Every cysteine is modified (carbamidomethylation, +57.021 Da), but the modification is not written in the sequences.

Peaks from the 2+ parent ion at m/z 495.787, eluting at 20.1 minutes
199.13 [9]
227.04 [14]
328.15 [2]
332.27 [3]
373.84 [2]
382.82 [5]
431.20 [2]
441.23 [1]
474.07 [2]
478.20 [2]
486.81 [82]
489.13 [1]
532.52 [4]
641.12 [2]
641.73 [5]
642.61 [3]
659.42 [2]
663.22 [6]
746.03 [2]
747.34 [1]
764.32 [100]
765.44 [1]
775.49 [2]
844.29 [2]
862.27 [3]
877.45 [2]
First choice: IITMTVGQK, probability 0.99
PTMs: none; Elemental formula: C43H79N11O13S; Share of listed intensity explained: 86%; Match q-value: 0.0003; Measured neutral mass: 989.559 Da; Order taken from the database: M4-K9
Ions assigned:
- 663.22: y6
- 764.32: y7 +T
- 382.82: y7++
- 227.04: b2 +II
- 328.15: b3 +T
- 641.12: b6-H2O
- 199.13: a2
- 486.81: precursor-H2O++
- 765.44: y7 isotope

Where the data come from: The study's record names Acetobacterium wieringae and Anaerotignum neopropionicum DSM 3847. Recorded for this sample: strain: Acetobacterium wieringae strain JM + Anaerotignum neopropionicum DSM 3847; material: cell pellet; treatment: carbon monoxide with 20 mM acetate; medium: basal medium with 1 mM formate, 0.1 g/L yeast extract, 20 mM acetate, CO/N2/CO2 (50:30:20) headspace; time: day 4; extract: SDS lysate, in-gel trypsin digest; fraction: gel slice 1. Enzyme used for proteolysis: trypsin. Instrument: LTQ Orbitrap (fragmentation by CID). Fragments were measured at unit resolution, so match them within 0.5 m/z.